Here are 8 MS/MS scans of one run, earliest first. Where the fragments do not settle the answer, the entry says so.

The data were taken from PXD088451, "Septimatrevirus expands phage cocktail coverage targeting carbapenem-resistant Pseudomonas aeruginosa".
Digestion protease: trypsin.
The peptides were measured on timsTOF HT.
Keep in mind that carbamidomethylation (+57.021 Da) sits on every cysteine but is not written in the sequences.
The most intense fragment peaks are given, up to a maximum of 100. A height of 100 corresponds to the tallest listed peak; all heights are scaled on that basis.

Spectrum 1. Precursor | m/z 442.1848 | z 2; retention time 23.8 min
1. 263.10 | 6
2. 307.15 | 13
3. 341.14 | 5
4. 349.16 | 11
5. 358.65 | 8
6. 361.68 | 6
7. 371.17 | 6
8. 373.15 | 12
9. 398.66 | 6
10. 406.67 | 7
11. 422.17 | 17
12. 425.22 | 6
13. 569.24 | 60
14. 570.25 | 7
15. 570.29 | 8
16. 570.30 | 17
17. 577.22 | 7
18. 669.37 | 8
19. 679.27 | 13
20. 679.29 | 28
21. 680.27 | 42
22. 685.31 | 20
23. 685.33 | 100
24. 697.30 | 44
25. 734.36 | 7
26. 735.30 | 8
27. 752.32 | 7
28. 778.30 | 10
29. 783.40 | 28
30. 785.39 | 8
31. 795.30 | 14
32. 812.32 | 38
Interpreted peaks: 307.15 y2 | 422.17 y3 | 569.24 y4 | 697.30 y5 | 349.16 y5++ | 812.32 y6 | 406.67 y6++ | 577.22 b5 | 679.29 y5-H2O | 680.27 y5-NH3 | 795.30 y6-NH3 | 263.10 internal FD
Putative peptide: ADQFDCK
Reliability: almost certain
Modified residues: only the fixed ones
Precursor mass error: +1.0 ppm
Bonds covered: 5 of 6
Neutral mass: 882.355 Da

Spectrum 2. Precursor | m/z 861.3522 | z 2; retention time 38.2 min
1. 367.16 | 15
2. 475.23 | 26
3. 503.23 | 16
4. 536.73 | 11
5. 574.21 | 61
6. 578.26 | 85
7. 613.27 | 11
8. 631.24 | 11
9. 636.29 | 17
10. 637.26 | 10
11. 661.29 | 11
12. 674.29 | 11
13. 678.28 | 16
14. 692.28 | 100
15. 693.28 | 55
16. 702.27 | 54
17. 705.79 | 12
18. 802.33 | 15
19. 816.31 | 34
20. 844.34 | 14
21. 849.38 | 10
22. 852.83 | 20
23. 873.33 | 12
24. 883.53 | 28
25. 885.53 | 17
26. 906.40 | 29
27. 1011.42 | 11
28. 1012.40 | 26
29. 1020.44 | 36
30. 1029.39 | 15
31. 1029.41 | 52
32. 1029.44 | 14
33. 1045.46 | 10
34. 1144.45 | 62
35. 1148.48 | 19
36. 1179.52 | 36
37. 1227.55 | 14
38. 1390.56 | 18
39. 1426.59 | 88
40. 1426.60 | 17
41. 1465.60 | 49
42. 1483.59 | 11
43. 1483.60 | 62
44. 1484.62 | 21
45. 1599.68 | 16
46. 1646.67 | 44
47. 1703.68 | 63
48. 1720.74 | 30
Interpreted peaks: 367.16 y4 | 578.26 y6 | 693.28 y7 | 849.38 y9 | 906.40 y10 | 1020.44 y11 | 1148.48 y13 | 574.21 b7 | 631.24 b8 | 702.27 b9 | 816.31 b10 | 873.33 b11 | 1029.41 b13 | 1144.45 b14 | 1426.59 b17 | 1483.60 b18 | 1646.67 b19 | 1011.42 b13-H2O | 1012.40 b13-NH3 | 1465.60 b18-H2O | 852.83 p-NH3++
Putative peptide: GGDASGEGANGGVDPNAGYG
Reliability: almost certain
Modified residues: none
Precursor mass error: -1.5 ppm
Bonds covered: 11 of 19
Neutral mass: 1720.690 Da

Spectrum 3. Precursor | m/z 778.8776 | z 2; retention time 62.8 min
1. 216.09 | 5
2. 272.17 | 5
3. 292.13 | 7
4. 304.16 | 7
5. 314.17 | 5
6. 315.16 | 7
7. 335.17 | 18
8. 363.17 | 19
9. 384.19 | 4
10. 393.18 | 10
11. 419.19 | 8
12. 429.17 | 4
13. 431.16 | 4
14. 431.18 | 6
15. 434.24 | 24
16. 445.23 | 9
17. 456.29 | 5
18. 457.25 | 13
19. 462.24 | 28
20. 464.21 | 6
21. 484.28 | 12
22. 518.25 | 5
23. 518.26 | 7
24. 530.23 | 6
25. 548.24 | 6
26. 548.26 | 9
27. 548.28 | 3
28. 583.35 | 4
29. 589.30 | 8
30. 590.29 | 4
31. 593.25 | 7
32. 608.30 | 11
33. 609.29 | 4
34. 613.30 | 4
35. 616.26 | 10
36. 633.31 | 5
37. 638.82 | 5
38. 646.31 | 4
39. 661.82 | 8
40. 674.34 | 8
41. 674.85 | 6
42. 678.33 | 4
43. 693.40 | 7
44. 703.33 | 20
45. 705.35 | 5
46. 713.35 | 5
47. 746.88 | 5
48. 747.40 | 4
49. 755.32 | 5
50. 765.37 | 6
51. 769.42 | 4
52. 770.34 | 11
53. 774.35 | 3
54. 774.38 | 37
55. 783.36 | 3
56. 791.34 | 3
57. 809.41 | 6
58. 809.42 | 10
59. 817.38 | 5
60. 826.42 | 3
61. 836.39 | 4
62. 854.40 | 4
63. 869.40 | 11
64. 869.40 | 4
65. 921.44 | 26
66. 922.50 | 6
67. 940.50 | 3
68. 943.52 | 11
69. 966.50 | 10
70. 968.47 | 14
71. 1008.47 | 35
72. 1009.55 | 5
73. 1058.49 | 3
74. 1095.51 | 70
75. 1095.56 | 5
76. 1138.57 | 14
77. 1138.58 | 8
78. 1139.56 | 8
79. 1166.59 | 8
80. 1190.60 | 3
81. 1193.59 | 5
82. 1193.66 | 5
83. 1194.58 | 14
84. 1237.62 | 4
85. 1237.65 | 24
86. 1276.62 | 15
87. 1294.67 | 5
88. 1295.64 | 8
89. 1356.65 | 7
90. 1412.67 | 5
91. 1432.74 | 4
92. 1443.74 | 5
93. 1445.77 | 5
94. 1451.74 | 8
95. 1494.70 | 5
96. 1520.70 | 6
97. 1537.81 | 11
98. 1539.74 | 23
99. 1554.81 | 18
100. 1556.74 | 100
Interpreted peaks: 304.16 y2 | 419.19 y3 | 518.26 y4 | 589.30 y5 | 703.33 y6 | 774.38 y7 | 921.44 y8 | 1008.47 y9 | 1095.51 y10 | 548.26 y10++ | 1194.58 y11 | 633.31 y12++ | 661.82 y13++ | 292.13 b3 | 363.17 b4 | 462.24 b5 | 783.36 b8 | 854.40 b9 | 1138.57 b12 | 836.39 b9-H2O | 335.17 a4 | 434.24 a5 | 1556.74 p | 393.18 internal SSFA
Putative peptide: FSGAVSSFANAVDER
Reliability: almost certain
Modified residues: none
Precursor mass error: +9.0 ppm
Bonds covered: 12 of 14
Neutral mass: 1555.741 Da

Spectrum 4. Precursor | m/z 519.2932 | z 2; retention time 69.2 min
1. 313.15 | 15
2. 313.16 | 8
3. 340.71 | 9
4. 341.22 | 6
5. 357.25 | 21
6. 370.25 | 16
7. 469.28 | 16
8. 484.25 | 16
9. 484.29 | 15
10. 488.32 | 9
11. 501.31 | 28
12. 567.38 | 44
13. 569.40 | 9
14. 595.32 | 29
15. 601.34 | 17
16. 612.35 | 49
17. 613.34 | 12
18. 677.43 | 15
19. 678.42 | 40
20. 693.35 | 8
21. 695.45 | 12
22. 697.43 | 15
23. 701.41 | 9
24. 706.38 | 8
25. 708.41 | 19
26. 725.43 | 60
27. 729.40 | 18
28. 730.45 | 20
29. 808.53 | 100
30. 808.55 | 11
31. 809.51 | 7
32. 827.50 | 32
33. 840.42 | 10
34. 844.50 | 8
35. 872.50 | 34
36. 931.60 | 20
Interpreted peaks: 313.16 y2 | 370.25 b3 | 484.29 b4 | 612.35 b5 | 725.43 b6 | 872.50 b7 | 595.32 b5-NH3 | 708.41 b6-NH3 | 484.25 internal IQNQ
Putative peptide: KIQNQLFF
Reliability: almost certain
Modified residues: none
Precursor mass error: +1.2 ppm
Bonds covered: 5 of 7
Neutral mass: 1036.572 Da

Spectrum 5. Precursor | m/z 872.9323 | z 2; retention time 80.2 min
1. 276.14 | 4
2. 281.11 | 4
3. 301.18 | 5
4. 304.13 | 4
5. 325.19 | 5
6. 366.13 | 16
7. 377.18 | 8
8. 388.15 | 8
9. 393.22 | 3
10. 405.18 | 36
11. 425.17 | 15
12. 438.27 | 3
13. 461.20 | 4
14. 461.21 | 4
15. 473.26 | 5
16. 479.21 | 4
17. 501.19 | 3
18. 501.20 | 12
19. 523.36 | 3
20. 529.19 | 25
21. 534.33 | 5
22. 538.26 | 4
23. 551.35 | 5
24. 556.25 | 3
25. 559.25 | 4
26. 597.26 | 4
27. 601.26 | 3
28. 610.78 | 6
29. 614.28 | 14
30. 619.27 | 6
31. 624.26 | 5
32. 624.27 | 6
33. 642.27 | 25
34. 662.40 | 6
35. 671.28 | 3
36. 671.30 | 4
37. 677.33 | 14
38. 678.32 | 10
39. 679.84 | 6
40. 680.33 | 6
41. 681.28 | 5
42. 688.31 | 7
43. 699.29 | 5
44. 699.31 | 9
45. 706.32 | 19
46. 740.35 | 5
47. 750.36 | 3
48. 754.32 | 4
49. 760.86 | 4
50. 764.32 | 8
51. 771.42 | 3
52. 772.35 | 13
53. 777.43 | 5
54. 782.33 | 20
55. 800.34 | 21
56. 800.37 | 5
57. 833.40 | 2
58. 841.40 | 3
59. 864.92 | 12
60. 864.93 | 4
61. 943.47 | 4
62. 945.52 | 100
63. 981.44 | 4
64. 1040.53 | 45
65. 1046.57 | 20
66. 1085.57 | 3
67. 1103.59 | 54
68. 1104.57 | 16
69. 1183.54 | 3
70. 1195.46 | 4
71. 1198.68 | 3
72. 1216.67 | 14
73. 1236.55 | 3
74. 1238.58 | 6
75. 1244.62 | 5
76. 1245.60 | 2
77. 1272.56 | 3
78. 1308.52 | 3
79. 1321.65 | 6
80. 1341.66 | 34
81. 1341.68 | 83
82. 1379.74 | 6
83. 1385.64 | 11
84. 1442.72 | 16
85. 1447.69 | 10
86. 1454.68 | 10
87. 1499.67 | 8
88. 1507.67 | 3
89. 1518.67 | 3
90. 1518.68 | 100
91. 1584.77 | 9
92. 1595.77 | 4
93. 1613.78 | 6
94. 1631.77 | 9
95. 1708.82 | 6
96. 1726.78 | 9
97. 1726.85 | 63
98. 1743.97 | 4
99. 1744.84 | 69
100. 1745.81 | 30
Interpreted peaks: 393.22 y3 | 662.40 y6 | 777.43 y7 | 945.52 y9 | 473.26 y9++ | 1046.57 y10 | 1103.59 y11 | 1216.67 y12 | 1379.74 y13 | 366.13 b3 | 529.19 b4 | 642.27 b5 | 699.29 b6 | 800.34 b7 | 1085.57 y11-H2O | 624.26 b5-H2O | 681.28 b6-H2O | 782.33 b7-H2O | 1236.55 b12-NH3 | 501.20 a4 | 614.28 a5 | 671.30 a6 | 772.35 a7
Putative peptide: SYDYLGTPAN[Deamidated]GLVAFR
Reliability: almost certain
Modified residues: deamidation on N10
Precursor mass error: +1.9 ppm
Bonds covered: 8 of 15
Neutral mass: 1743.850 Da

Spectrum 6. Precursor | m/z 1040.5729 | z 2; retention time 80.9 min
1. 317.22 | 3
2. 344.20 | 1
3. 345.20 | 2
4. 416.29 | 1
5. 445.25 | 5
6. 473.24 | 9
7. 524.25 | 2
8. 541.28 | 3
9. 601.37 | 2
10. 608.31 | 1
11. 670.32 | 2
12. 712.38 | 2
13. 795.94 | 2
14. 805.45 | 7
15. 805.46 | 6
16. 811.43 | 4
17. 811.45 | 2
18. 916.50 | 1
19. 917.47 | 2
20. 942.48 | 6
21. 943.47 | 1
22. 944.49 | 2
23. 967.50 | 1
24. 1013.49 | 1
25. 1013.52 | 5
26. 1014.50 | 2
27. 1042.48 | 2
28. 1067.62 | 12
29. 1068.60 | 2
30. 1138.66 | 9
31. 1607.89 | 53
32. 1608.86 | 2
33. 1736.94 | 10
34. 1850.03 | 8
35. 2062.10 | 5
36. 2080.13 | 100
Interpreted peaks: 317.22 y3 | 416.29 y4 | 601.37 y6 | 1067.62 y10 | 1138.66 y11 | 1607.89 y15 | 1736.94 y16 | 1850.03 y17 | 344.20 b3 | 473.24 b4 | 811.43 b7 | 942.48 b8 | 1013.52 b9 | 795.94 y15-NH3++ | 916.50 y17-H2O++ | 445.25 a4 | 2080.13 p | 541.28 internal PQLMA
Putative peptide: MVLEPQLMAPIQQGQVIGK
Reliability: almost certain
Modified residues: none
Precursor mass error: +4.4 ppm
Bonds covered: 9 of 18
Neutral mass: 2079.131 Da

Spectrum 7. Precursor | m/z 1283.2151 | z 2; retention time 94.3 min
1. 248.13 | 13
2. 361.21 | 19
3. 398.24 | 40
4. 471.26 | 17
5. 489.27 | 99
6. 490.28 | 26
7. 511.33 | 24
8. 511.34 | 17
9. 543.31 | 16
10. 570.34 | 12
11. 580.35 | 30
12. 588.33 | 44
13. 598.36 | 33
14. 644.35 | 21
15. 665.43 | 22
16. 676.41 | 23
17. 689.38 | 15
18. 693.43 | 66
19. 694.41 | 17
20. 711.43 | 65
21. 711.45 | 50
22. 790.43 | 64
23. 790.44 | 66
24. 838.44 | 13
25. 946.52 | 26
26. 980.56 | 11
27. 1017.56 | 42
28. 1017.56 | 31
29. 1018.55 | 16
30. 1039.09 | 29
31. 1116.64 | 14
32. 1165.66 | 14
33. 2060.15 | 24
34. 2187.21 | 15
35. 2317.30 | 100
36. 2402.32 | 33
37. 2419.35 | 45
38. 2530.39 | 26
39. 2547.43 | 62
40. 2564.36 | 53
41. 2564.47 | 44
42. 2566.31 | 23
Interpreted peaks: 248.13 y2 | 361.21 y3 | 489.27 y4 | 588.33 y5 | 689.38 y6 | 790.43 y7 | 946.52 y9 | 1017.56 y10 | 1116.64 y11 | 398.24 b4 | 511.33 b5 | 598.36 b6 | 711.43 b7 | 1165.66 b12 | 2419.35 b25 | 471.26 y4-H2O | 580.35 b6-H2O | 693.43 b7-H2O | 694.41 b7-NH3 | 2060.15 b22-NH3 | 2187.21 b23-H2O | 2402.32 b25-NH3
Putative peptide: IVNAISLPAQSAGNLVAGVTTVQLTQ
Reliability: more likely than not
Neutral mass: 2564.416 Da

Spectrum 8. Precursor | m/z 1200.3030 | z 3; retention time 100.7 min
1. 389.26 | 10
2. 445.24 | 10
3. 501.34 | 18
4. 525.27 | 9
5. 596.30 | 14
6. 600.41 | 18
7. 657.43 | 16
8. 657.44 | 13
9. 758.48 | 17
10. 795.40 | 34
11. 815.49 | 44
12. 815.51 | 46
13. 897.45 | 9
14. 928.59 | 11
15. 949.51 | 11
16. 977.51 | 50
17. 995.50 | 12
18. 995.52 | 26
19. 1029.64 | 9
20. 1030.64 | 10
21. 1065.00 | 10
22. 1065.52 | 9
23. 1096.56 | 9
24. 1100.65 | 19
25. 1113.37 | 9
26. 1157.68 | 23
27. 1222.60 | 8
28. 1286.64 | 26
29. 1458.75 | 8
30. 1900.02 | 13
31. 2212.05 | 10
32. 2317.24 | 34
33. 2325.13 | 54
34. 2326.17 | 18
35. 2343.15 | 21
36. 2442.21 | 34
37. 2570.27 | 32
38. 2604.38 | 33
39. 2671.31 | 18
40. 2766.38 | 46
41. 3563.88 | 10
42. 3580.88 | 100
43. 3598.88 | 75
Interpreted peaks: 501.34 y5 | 600.41 y6 | 657.43 y7 | 758.48 y8 | 815.49 y9 | 928.59 y10 | 1029.64 y11 | 1100.65 y12 | 1157.68 y13 | 2317.24 y23 | 2604.38 y25 | 525.27 b5 | 596.30 b6 | 795.40 b8 | 995.52 b10 | 1096.56 b11 | 2343.15 b21 | 2442.21 b22 | 2570.27 b24 | 2671.31 b25 | 977.51 b10-H2O | 2212.05 b20-H2O | 2325.13 b21-H2O | 2766.38 b26-H2O | 3598.88 p | 1030.64 y11 13C
Putative peptide: ADPQLAQATVTWNQNTNQFTLVGATIGTGVLAVAK
Reliability: highly likely
Modified residues: none
Precursor mass error: +2.2 ppm
Bonds covered: 16 of 34
Neutral mass: 3597.887 Da